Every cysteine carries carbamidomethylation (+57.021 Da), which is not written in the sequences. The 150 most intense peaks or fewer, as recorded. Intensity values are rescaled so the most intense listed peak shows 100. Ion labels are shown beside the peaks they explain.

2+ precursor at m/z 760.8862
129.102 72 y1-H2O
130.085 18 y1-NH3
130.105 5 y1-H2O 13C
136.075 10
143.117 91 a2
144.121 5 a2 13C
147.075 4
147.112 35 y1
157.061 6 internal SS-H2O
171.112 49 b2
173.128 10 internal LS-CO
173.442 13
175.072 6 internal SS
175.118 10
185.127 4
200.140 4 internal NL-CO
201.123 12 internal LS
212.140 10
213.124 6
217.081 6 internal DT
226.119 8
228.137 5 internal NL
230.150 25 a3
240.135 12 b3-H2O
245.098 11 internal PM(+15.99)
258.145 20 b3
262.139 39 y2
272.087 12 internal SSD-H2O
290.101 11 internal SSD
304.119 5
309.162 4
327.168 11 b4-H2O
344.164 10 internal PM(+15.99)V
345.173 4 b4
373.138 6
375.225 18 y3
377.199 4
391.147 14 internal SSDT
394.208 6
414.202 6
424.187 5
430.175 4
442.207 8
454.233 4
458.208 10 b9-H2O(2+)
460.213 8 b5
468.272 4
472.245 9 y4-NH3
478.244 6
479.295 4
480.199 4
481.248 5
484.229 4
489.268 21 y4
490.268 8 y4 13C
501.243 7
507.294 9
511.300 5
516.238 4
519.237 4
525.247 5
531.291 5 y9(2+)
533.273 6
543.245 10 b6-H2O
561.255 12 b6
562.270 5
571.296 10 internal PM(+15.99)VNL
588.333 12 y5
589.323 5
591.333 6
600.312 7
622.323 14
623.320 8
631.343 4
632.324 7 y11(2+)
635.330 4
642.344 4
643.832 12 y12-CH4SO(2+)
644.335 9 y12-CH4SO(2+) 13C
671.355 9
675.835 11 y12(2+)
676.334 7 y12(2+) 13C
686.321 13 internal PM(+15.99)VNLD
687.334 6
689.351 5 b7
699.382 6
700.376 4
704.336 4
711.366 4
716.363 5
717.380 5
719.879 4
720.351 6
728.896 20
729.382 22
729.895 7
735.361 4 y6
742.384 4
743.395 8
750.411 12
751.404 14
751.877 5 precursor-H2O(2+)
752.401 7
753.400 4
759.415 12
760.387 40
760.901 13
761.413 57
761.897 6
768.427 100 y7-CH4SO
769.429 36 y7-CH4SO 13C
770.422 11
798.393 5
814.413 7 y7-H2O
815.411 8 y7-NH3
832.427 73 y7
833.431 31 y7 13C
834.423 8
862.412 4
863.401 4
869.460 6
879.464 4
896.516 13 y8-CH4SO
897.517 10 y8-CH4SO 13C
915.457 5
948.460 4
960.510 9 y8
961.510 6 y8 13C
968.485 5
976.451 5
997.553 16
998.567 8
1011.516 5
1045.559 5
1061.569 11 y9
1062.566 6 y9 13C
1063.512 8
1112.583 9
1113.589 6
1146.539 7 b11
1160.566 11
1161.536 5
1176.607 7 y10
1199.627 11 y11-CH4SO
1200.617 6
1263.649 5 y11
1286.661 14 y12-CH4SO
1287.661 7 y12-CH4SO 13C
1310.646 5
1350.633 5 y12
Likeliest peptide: GLSSDTKPM(+15.99)VNLDK [99%]
PTMs: oxidation on M9
Theoretical neutral mass: 1519.7552 Da
Mass error: +1.7 ppm
Intensity explained: 61%
Cleavages seen: 12 of 13
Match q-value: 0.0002
Organism: Mus musculus
Observed mass: 1519.758 Da
Order not shown by the fragments: G1-L2

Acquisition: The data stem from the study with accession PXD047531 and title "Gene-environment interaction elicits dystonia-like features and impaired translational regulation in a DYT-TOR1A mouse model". This one is from Mus musculus. Tissue lysed in RIPA buffer, acetone precipitated, reduced and alkylated, separated by SDS-PAGE, each lane cut into 15 slices and digested in-gel with trypsin; nanoLC-MS/MS on Orbitrap Fusion, 30 min C18 gradient, HCD, data-dependent label-free acquisition. The peptides come from proteins digested with trypsin. Recorded with HCD fragmentation (instrument: Orbitrap Fusion).